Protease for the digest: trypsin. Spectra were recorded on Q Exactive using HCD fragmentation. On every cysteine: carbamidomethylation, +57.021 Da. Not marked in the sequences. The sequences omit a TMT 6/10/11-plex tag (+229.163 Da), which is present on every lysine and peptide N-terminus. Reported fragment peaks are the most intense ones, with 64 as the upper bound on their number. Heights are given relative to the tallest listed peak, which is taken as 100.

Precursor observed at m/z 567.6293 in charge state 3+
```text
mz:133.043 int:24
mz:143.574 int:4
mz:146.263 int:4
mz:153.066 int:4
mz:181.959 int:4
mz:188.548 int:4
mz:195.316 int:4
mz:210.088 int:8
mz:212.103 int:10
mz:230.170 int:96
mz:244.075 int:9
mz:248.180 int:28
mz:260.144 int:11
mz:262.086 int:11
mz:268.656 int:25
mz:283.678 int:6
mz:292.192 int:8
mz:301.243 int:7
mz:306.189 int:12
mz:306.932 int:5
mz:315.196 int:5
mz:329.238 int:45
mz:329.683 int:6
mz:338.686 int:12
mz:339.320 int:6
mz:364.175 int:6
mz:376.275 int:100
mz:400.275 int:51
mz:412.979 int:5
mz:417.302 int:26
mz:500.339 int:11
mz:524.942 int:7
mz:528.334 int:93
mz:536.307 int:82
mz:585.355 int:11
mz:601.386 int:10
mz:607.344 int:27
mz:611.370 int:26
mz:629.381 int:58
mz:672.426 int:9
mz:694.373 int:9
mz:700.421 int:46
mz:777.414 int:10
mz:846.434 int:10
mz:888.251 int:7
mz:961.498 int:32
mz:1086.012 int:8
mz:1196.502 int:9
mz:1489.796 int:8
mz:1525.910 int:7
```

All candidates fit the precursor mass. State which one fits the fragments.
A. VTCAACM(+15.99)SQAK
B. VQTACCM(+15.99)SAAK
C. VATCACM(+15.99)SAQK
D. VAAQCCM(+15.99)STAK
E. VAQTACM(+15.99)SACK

Answer: E (VAQTACM(+15.99)SACK).

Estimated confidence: good
Annotation: 376.275 y(1), 536.307 y(2), 268.656 y(2) 2+, 607.344 y(3), 694.373 y(4), 329.238 b(1), 400.275 b(2), 528.334 b(3), 629.381 b(4), 700.421 b(5), 260.144 y(2)-NH3 2+, 338.686 y(4)-H2O 2+, 777.414 y(5)-CH4SO, 611.370 b(4)-H2O, 301.243 a(1), 500.339 a(3), 601.386 a(4), 672.426 a(5), 133.043 immonium C(cam), 230.170 whole tag